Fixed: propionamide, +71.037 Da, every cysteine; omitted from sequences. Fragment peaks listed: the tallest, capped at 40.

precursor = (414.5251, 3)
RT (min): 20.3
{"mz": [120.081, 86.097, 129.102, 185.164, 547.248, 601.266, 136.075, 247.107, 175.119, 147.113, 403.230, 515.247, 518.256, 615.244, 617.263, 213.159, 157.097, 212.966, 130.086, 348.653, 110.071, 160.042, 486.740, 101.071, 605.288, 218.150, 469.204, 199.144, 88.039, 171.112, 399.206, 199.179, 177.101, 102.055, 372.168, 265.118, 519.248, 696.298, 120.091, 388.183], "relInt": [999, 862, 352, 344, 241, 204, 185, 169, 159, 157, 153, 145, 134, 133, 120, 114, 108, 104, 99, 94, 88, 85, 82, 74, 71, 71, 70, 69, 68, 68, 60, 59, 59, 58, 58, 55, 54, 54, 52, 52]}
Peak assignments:
147.113	y1 +K
218.150	y2 +A
403.230	y4 +GQ
518.256	y5 +D
605.288	y6 +S
129.102	y1-H2O
130.086	y1-NH3
388.183	b3-H2O
102.055	a1
265.118	a2
86.097	immonium L/I
88.039	immonium D
101.071	immonium Q
136.075	immonium Y
What it could be:
  EYLGSSSDGQAK - 90%
Mods: none
Elemental formula: C51H80N14O22
Theoretical neutral mass: 1240.5572 Da
Precursor mass error: -3.0 ppm
Matched intensity: 39%
Bond coverage: 5 of 11
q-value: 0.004
Protein's organism: Bos taurus
Measured neutral mass: 1240.553 Da
Residues the ladder does not order: E1-S6, G9-Q10

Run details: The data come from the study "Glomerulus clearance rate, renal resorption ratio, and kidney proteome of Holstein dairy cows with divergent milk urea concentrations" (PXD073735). Source organism: Bos taurus. Recorded for this sample: strain: German Holstein; material: kidney cortex and medulla; medium: total mixed ration, 15% crude protein. The proteins were cleaved with trypsin. Spectra were acquired on Q Exactive HF.